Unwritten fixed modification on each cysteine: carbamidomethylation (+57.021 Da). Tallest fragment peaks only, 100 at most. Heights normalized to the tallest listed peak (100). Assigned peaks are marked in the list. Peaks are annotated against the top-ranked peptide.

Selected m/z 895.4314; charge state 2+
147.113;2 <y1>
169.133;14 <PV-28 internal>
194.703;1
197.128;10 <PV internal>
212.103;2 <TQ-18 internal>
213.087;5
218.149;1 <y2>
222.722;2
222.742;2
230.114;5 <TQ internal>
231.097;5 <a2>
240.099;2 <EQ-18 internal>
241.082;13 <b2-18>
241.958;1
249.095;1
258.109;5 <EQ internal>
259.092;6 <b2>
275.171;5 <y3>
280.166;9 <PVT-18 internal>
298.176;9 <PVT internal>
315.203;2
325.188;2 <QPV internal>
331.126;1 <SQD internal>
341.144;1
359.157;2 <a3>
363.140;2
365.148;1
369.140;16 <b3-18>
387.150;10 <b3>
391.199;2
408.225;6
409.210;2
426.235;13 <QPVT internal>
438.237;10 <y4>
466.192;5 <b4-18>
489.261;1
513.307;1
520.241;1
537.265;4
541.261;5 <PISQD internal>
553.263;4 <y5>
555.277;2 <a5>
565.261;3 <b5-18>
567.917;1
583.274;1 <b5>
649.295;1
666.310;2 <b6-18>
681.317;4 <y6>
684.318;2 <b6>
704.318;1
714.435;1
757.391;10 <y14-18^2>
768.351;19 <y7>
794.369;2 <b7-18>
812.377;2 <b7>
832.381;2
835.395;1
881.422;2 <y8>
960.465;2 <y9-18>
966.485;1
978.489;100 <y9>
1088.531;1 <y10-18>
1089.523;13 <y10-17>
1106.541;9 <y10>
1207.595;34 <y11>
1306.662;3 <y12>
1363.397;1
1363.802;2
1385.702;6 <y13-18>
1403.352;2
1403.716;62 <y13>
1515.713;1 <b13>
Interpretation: EEQPVTQPISQDYGAK (confidence 0.99)
Monoisotopic mass: 1788.8530 Da
Mass error: -2.7 ppm
Cleavages seen: 14 of 15
Source protein: 40S ribosomal protein S3 (SMACR_01921, A0A8S8ZF38)
Location: 218-233

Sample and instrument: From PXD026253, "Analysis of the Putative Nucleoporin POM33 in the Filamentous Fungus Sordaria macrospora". The specimen is from Sordaria macrospora. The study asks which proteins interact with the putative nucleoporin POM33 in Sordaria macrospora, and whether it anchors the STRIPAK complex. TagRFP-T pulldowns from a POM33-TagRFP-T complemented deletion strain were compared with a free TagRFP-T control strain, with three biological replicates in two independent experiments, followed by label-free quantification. Recorded for this sample: material: mycelium; medium: biomalt maize medium (BMM), liquid; time: 3 days growth; extract: anti-TagRFP-T pulldown, in-gel tryptic digest. The digest was prepared with trypsin. MS/MS acquired on Q Exactive HF. Peaks come from MaxQuant's processed lists, in which most multiply charged fragments are given as 1+.